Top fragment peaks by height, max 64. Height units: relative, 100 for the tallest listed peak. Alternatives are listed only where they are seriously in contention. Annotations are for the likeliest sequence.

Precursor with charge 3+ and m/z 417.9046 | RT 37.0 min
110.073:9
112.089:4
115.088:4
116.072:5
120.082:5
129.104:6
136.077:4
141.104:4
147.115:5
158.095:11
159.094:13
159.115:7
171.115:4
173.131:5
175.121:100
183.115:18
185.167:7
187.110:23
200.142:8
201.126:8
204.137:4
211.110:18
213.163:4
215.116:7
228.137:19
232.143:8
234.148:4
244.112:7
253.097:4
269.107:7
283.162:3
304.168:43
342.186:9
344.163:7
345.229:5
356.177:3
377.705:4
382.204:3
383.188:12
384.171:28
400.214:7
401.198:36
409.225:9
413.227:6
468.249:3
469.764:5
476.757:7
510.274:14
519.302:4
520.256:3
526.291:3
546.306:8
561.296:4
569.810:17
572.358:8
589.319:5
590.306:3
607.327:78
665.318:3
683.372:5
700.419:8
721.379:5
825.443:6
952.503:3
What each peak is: 175.121 y(1) +R, 232.143 y(2) +G, 345.229 y(3) +I, 572.358 y(5) +NL, 700.419 y(6) +Q, 952.503 y(8) +DH, 476.757 y(8)^2+, 526.291 y(9)^2+ +V, 569.810 y(10)^2+ +S, 201.126 b(2) +IS, 158.095 y(1)-17, 215.116 y(2)-17, 468.249 y(8)-17^2+, 561.296 y(10)-17^2+, 183.115 b(2)-18, 173.131 a(2), 110.073 imm(H), 112.089 imm(R-17)
Shortlist:
1) ISVDHQNLIGR (99%)
Modified residues: none
Molecular formula: C53H90N18O17
Monoisotopic mass: 1250.6731 Da
Share of listed intensity explained: 33%
From protein: tetrahydrofolate synthase (C122C_1261, A0A9Q3SUP9)
Protein positions: 178-188
Organism: Leuconostoc gasicomitatum
Measured neutral mass: 1250.692 Da
Order taken from the database: D4-H5, N7-L8

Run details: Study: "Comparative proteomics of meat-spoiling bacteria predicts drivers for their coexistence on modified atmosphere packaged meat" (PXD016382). Conditions of this sample: material: bacterial cells; medium: meat simulation medium; time: exponential growth phase. The proteins had been digested by trypsin. Instrument = Q Exactive HF-X; fragmentation = HCD.